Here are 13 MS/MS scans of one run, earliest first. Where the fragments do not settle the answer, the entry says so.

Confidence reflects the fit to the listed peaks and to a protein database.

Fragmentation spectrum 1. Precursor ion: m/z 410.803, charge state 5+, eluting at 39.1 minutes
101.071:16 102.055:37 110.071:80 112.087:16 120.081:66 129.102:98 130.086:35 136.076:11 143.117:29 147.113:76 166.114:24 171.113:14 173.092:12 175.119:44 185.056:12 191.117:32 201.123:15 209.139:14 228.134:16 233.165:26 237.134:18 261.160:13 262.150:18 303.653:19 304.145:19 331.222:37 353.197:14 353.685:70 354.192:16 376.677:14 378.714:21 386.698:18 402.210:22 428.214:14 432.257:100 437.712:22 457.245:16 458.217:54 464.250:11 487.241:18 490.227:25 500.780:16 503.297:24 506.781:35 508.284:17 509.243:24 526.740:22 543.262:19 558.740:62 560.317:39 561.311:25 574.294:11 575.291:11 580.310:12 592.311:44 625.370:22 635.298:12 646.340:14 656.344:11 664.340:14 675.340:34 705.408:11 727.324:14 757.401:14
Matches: unknown

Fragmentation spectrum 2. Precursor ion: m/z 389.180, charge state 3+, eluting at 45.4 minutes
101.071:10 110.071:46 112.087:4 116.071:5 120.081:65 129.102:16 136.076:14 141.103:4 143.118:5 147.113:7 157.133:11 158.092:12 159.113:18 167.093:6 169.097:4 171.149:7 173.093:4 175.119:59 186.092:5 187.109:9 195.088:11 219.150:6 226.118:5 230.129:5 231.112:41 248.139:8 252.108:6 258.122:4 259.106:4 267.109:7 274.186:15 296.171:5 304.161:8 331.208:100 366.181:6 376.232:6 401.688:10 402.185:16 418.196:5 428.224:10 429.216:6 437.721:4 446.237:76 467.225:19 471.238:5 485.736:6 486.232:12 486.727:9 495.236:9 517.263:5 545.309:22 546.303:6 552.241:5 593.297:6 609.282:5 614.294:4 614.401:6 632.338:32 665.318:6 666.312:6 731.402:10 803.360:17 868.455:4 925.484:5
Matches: {"EHVEGFYER": 0.80, "something unlisted": 0.20}
Annotation:
imm. H 110.071
imm. R-NH3 112.087
imm. F 120.081
imm. Y 136.076
y1-NH3+ 158.092
y1+ 175.119
b2+ 267.109
y2+ 304.161
b3+ 366.181
y3+ 467.225
b5+ 552.241
y4+ 614.294

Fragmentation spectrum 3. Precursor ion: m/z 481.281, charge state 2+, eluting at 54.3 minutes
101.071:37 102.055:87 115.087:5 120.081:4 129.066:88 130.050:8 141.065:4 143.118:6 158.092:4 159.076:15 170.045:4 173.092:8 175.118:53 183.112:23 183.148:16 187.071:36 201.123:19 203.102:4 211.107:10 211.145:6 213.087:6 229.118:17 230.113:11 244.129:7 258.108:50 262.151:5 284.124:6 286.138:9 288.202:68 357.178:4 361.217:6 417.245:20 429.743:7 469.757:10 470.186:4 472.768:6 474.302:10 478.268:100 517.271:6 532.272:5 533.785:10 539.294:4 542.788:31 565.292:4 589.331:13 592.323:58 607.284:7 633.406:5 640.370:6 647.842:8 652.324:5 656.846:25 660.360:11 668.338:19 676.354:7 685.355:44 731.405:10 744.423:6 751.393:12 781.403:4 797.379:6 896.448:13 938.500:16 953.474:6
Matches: no peptide assigned

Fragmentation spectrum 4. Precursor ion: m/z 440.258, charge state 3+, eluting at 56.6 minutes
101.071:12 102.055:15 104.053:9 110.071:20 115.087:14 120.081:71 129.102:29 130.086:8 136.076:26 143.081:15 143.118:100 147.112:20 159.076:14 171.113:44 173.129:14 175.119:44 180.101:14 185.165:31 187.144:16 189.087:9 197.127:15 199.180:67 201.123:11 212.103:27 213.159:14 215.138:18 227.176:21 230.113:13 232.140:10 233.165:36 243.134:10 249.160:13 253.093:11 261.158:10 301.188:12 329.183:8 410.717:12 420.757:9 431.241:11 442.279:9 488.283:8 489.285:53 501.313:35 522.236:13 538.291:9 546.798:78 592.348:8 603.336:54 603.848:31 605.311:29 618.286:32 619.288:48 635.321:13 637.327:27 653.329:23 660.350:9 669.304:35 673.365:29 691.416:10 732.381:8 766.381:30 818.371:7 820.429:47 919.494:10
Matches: {"LLDHLERPGIR": 0.98}
Annotation:
imm. E 102.055
imm. H 110.071
y1+ 175.119
a2+ 199.180
b2+ 227.176
y7++ 420.757
y4+ 442.279
y8++ 489.285
y9-NH3++ 538.291
y9++ 546.798
b5+ 592.348
y10++ 603.336

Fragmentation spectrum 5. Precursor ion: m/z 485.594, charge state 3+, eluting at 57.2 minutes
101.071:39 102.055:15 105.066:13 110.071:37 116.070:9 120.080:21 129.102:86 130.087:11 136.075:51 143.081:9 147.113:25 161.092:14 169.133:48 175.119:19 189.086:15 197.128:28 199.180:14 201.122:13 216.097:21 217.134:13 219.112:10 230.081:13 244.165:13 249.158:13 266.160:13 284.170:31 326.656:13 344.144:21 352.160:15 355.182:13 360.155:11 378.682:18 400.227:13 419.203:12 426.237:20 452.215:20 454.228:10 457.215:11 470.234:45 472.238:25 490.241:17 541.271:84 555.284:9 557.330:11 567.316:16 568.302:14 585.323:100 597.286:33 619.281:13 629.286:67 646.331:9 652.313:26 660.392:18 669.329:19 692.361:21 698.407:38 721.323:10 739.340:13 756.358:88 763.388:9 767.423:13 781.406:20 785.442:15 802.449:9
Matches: {"KLDDLLSQAGEHK as its M+1 isotope": 0.90}
Annotation:
imm. Q 101.071
imm. E 102.055
imm. H 110.071
y1-H2O+ 129.102
y1-NH3+ 130.087
y1+ 147.113
int(LS) 201.122
int(SQ) 216.097
y2-H2O+ 266.160
y2+ 284.170
y6-NH3++ 326.656
int(LDD) 344.144
y7++ 378.682
b4-H2O+ 454.228
y4+ 470.234
b4+ 472.238
y5+ 541.271
a5+ 557.330
b5-H2O+ 567.316
b5-NH3+ 568.302
b5+ 585.323
y6+ 669.329
b6+ 698.407
y7-NH3+ 739.340
y7+ 756.358
b7-H2O+ 767.423
b7+ 785.442

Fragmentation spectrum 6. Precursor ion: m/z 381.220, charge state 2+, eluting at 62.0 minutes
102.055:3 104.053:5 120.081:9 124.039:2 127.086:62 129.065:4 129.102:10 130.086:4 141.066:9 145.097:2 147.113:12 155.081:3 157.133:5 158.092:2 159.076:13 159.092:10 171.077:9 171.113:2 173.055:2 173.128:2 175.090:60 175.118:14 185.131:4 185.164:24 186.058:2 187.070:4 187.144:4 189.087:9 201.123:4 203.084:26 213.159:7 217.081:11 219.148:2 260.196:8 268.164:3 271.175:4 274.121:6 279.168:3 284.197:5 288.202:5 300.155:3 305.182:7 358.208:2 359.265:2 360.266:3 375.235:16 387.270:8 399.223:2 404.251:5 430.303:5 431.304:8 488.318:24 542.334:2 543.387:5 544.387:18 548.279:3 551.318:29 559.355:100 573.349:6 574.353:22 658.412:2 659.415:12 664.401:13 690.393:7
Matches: {"AMALSLR": 0.95}
Annotation:
imm. M 104.053
y1-NH3+ 158.092
int(LS-CO) 173.128
a2+ 175.090
y1+ 175.118
int(LS) 201.123
b2+ 203.084
y2-NH3+ 271.175
b3+ 274.121
y2+ 288.202
y3-NH3+ 358.208
y3+ 375.235
y4+ 488.318
y5-NH3+ 542.334
y5+ 559.355
y6+ 690.393
Likely also present: TDIAVIK, 2+, precursor 380.23. Ions: y1+ 147.113, b2+ 217.081, y2+ 260.196, y3+ 359.265, y4+ 430.303, y5+ 543.387, y6+ 658.412

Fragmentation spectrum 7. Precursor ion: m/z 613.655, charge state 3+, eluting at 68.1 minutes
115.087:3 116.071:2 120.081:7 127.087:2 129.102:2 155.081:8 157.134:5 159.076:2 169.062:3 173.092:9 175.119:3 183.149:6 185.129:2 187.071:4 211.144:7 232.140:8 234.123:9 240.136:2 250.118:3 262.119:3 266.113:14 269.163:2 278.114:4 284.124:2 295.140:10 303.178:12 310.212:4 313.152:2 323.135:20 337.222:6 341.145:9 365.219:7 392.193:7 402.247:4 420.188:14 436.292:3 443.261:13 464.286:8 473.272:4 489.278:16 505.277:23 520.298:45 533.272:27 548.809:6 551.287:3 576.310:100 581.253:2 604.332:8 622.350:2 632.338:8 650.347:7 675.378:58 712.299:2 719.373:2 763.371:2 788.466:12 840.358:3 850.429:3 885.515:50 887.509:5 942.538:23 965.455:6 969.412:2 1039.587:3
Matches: unassigned
Part of the spectrum fits: EGPGPLVSSVAGR, 2+, precursor 613.33. Ions: y1+ 175.119, b2+ 187.071, y2+ 232.140, b3+ 284.124, y3+ 303.178, b4+ 341.145, y4+ 402.247, y5+ 489.278, y6+ 576.310, b7+ 650.347, y7+ 675.378, y8+ 788.466, y9+ 885.515, y10+ 942.538, y11+ 1039.587

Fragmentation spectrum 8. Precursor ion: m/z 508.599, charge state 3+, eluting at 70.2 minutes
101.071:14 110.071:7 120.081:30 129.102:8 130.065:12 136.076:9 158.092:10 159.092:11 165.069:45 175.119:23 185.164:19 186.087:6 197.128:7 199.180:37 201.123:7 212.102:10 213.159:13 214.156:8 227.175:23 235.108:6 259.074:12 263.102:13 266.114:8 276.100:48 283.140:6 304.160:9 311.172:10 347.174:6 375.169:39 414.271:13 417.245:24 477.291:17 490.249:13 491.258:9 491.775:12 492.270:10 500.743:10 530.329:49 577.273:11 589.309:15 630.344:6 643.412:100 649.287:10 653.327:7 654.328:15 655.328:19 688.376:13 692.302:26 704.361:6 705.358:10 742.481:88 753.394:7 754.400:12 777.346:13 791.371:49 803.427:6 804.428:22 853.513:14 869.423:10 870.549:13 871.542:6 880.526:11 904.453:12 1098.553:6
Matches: {"LGAHEISWTDPAVK": 0.40, "something unlisted": 0.60}
Annotation:
imm. H 110.071
y1-H2O+ 129.102
imm. W 159.092
a3+ 214.156
b6++ 311.172
y4+ 414.271
b5-H2O+ 490.249
y6+ 630.344
Likely also present: M(ox)QVILLER, 2+, precursor 509.29. Ions: y1+ 175.119, b2+ 276.100, y2+ 304.160, b3+ 375.169, y3+ 417.245, y4+ 530.329, y5+ 643.412, y6+ 742.481

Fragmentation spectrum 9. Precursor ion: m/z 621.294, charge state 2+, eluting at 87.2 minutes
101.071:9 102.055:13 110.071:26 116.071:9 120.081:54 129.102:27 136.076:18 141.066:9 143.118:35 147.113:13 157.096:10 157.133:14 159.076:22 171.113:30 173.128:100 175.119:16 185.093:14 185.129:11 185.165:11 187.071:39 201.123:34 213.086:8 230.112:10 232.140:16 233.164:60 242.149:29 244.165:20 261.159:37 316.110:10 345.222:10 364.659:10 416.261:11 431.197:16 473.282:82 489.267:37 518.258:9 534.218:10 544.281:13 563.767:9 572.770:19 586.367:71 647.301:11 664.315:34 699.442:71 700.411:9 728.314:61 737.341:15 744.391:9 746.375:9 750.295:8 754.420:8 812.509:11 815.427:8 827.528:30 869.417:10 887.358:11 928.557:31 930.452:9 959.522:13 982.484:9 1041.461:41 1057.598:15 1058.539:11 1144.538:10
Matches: not identified

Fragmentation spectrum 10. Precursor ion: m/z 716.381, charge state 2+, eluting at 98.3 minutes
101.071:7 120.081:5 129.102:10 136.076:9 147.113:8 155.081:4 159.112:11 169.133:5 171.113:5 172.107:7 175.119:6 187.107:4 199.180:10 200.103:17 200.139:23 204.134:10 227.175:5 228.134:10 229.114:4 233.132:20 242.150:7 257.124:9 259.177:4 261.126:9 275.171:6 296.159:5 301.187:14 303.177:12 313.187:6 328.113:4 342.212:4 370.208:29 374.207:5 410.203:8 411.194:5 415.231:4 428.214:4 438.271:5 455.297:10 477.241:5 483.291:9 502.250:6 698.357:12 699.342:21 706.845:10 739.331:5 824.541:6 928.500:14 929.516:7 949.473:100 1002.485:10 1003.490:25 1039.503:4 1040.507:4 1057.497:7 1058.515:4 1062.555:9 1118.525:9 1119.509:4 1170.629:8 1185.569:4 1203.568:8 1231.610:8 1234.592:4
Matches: {"LGAQIPIFDSASGR": 0.85, "something unlisted": 0.15}
Annotation:
imm. Q 101.071
imm. F 120.081
b2+ 171.113
y1+ 175.119
b3+ 242.150
int(GAQ) 257.124
a4+ 342.212
b4+ 370.208
a5+ 455.297
y5+ 477.241
b5+ 483.291
y7+ 739.331
y9+ 949.473
y10+ 1062.555
Likely also present: QALDPDDIFNPGK, 2+, precursor 715.35. Ions: y1+ 147.113, b2+ 200.103, y2+ 204.134, y3+ 301.187, b3+ 313.187, y4+ 415.231, b4+ 428.214, y9+ 1002.485

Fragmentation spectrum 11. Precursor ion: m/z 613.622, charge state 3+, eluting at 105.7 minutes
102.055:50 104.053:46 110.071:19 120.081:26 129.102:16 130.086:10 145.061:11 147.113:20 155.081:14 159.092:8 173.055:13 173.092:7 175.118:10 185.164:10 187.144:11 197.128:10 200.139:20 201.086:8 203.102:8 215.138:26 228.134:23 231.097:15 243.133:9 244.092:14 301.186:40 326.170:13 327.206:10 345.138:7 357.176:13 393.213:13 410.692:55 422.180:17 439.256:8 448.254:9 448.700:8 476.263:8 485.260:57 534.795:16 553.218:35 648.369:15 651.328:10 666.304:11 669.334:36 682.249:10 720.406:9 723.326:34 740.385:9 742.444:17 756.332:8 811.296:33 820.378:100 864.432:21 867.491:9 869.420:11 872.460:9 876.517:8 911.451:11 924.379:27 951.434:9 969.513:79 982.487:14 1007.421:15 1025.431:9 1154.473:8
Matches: {"EITIAETEMPGLMSC(cam)R as its M+1 isotope": 0.90}
Annotation:
a1+ 102.055
imm. M 104.053
y1+ 175.118
a2+ 215.138
b2+ 243.133
b3-H2O+ 326.170
y7++ 410.692
y3+ 422.180
b4-H2O+ 439.256
y4+ 553.218
y5+ 666.304
y6+ 723.326
b7-H2O+ 740.385
y7+ 820.378
b8-H2O+ 869.420
Likely also present: NGGWHEELTEDLVPSHSLFPGK, 4+, precursor 613.05. Ions: y1+ 147.113, y3+ 301.186, y4+ 448.254, y6+ 648.369, y8+ 872.460, y9+ 969.513

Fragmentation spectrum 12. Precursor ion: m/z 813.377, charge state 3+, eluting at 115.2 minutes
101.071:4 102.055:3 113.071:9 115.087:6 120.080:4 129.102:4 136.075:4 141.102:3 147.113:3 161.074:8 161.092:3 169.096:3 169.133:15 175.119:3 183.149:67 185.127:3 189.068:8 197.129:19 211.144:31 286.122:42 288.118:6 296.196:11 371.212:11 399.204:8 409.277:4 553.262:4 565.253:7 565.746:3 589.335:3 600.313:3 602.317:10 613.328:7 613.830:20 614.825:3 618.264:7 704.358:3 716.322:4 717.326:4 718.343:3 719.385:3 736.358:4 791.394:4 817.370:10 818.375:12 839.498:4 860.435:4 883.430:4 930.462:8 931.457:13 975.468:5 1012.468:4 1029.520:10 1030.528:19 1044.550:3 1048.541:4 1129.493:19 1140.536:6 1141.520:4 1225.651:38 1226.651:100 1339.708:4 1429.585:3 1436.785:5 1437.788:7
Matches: {"SPIGYFAFEQPAPGDELPC(cam)EGR as its M+1 isotope": 0.35, "SPIGYFAFEEPAPGDELPC(cam)EGR": 0.20, "something unlisted": 0.45}
Annotation (best match):
imm. Q 101.071
imm. E 102.055
imm. F 120.080
imm. Y 136.075
y1+ 175.119
y10++ 565.253
y5+ 618.264
b7-H2O+ 718.343
b7+ 736.358
b8+ 883.430
b9+ 1012.468
y10+ 1129.493
b10+ 1140.536
Likely also present: GMPIPVVITYYQDK, 2+, precursor 812.42. Ions: y1+ 147.113, b2+ 189.068, b3+ 286.122, b4+ 399.204, y4+ 553.262, y5+ 716.322, y6+ 817.370, y8+ 1029.520, y10+ 1225.651

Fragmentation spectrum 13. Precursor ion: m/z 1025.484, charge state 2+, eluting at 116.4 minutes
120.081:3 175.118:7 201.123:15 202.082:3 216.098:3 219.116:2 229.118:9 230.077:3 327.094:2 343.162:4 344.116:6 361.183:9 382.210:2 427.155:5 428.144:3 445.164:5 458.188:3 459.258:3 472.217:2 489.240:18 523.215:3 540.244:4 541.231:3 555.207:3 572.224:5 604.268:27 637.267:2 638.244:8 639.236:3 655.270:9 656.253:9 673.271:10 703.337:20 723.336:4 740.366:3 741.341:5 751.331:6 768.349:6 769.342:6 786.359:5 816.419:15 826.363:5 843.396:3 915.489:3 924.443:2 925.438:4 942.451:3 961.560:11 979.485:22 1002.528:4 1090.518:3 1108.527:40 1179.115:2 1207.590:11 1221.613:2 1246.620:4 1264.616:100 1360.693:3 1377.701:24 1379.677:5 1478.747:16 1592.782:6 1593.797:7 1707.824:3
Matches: not identified

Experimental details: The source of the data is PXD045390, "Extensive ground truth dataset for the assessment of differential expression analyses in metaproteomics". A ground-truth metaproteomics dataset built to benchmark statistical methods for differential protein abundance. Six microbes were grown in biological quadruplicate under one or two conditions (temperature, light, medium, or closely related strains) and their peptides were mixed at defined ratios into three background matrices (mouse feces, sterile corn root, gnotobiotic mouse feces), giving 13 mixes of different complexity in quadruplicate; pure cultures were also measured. The digest was prepared with trypsin. The peptide ions were fragmented by HCD; the mass spectrometer was Orbitrap Exploris 480.